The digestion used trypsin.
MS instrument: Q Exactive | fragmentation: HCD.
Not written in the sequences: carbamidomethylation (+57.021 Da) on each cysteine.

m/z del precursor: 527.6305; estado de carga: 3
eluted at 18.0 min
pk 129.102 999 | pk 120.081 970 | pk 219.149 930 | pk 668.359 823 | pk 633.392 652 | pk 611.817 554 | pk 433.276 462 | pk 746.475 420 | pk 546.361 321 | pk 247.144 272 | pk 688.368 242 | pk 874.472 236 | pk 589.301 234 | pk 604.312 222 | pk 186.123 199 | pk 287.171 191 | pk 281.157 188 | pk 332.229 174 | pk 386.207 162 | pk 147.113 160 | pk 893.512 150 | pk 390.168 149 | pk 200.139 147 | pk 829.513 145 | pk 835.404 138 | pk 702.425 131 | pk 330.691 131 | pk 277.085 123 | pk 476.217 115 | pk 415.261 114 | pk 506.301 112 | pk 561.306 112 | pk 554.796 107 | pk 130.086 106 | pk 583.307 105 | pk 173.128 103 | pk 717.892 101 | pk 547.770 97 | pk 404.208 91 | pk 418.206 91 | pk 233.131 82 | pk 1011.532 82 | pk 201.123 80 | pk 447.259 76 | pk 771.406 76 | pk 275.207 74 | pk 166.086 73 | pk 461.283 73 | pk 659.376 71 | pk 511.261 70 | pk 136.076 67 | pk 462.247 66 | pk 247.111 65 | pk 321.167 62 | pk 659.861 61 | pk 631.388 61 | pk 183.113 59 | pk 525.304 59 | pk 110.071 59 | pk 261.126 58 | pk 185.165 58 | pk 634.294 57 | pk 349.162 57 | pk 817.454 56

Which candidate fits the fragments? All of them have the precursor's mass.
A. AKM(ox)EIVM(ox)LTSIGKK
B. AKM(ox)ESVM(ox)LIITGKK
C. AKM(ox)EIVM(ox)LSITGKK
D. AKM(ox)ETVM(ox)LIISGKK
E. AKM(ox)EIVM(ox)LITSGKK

C

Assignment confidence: 99%
Labelled peaks: y1-H2O at 129.102 | y1-NH3 at 130.086 | y1 at 147.113 | b2-NH3 at 183.113 | b2 at 200.139 | y2 at 275.207 | int. TGK at 287.171 | y3 at 332.229 | int. M(ox)EI at 390.168 | y8-CH4SO 2+ at 415.261 | b7 2+ at 418.206 | y4 at 433.276 | y8 2+ at 447.259 | b4 at 476.217 | b5-CH4SO at 525.304 | y5 at 546.361 | a5 at 561.306 | b5 at 589.301 | y6 at 633.392 | b6 at 688.368 | b13 2+ at 717.892 | y7 at 746.475 | b7-CH4SO at 771.406 | y8-CH4SO at 829.513 | b7 at 835.404 | y8 at 893.512